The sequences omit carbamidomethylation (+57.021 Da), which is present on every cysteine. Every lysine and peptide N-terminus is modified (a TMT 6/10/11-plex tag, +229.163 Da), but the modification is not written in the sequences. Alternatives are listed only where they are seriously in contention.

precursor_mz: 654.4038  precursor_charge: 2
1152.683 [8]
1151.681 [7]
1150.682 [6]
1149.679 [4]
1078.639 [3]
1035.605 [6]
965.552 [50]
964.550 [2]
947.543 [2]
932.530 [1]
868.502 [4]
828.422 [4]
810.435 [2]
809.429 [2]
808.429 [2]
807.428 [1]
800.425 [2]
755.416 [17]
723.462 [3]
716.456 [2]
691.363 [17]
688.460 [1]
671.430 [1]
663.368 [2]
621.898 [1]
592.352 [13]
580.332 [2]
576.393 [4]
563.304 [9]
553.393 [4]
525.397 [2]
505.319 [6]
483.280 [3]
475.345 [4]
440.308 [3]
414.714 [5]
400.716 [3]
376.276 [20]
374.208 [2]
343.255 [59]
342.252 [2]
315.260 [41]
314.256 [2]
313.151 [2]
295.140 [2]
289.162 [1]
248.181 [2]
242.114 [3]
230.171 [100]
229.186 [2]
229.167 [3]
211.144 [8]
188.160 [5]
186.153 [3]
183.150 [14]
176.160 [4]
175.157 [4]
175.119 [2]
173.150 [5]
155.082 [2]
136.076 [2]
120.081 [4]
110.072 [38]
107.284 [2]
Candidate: LPIYSEK
Probability correct: 0.99
PTMs: only the fixed ones; Monoisotopic mass: 1306.7902 Da; Intensity explained: 65%; Measured neutral mass: 1306.793 Da
Ions assigned: y1 = 376.276 | y2 = 505.319 | y3 = 592.352 | y4 = 755.416 | y5 = 868.502 | y6 = 965.552 | y6++ = 483.280 | b1 = 343.255 | b2 = 440.308 | b3 = 553.393 | b4 = 716.456 | b6 = 932.530 | y6-H2O = 947.543 | a1 = 315.260 | a3 = 525.397 | a4 = 688.460 | int PI-CO = 183.150 | int PI = 211.144 | int PIY = 374.208 | immonium Y = 136.076 | tag ion = 230.171
Further peaks fit a co-eluting peptide: FADQHVPGSAFTVK (3+, m/z 654.70): y2 = 475.345 | b3 = 563.304 | y3 = 576.393 | b4 = 691.363 | y4 = 723.462 | b5 = 828.422 | y8 = 1035.605

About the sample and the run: Taxon: Oreochromis niloticus niloticus. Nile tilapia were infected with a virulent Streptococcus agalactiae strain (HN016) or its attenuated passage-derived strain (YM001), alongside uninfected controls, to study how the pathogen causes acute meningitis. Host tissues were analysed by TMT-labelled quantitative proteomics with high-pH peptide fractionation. Sample details: fraction: 5. Protein digestion was performed with trypsin. Peptides were fragmented with HCD and the spectra were recorded on Q Exactive.